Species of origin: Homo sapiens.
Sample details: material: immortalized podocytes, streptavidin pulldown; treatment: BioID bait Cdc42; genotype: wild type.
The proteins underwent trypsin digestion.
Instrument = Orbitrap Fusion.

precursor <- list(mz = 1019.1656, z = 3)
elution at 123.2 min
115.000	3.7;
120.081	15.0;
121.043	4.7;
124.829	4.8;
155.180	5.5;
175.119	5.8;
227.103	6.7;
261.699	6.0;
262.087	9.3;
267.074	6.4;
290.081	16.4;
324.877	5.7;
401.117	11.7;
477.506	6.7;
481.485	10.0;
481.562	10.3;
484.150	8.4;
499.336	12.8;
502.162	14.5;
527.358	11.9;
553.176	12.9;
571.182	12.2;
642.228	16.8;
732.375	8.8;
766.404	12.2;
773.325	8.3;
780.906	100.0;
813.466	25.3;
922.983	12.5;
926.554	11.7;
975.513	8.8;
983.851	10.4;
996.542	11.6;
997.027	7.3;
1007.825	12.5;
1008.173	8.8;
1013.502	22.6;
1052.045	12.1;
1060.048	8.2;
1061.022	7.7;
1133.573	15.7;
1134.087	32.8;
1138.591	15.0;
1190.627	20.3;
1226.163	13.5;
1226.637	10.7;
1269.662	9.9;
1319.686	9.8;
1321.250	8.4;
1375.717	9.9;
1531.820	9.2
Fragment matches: y1 at 175.119 | y4 at 499.336 | y8 at 813.466 | y9 at 926.554 | y20^2 at 1060.048 | y21^2 at 1133.573 | y25^2 at 1319.686 | b2 at 290.081 | b3-17 at 401.117 | b4-17 at 502.162 | b7-17 at 773.325 | a2 at 262.087 | p-17^3 at 1013.502 | F immonium at 120.081
Match: QC[+58.0055]QTSALFQFAEISSNTSQLGGAEPVKR, 90%
Calculated monoisotopic mass: 3054.4717 Da
Taxon: Homo sapiens
Precursor neutral mass: 3054.475 Da